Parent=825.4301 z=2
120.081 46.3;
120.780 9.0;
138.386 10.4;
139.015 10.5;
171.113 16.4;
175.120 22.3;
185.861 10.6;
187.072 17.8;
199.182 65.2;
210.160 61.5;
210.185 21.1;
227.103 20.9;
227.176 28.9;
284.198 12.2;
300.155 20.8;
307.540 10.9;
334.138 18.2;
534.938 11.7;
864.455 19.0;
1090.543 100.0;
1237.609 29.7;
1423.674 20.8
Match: ILGEFPEFLTEAQR [0.90]
Modified residues: none
Formula: C76H116N18O23
Monoisotopic mass: 1648.8461 Da
Precursor error: -0.3 ppm
Intensity explained: 75%
From protein: Isocitrate dehydrogenase [NADP] (icd2, Q0JZW1)
Observed mass: 1648.846 Da
Peak labels: 1090.543 y9; 199.182 a2; 120.081 imm(F); 1237.609 y10; 227.176 b2; 175.120 y1; 227.103 int. PE; 1423.674 y12; 300.155 int. LGE; 864.455 y7; 334.138 int. GEF; 187.072 int. GE; 171.113 int. LG; 284.198 b3

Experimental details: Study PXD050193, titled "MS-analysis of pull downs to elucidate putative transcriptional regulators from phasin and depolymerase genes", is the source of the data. The material is from Cupriavidus necator H16. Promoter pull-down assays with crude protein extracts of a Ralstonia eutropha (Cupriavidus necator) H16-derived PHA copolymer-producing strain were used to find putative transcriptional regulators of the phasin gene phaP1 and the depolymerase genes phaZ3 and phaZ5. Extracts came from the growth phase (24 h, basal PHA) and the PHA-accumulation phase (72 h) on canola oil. Sample conditions: strain: Re2058/pCB113 (derived from H16); material: promoter pull-down eluate from crude protein extract; medium: mineral salts medium with canola oil and urea; treatment: promoter DNA pull-down. The proteins were cleaved with trypsin. Recorded on Q Exactive HF. Multiply charged fragments may be listed at their singly charged m/z, since the data were charge-deconvoluted.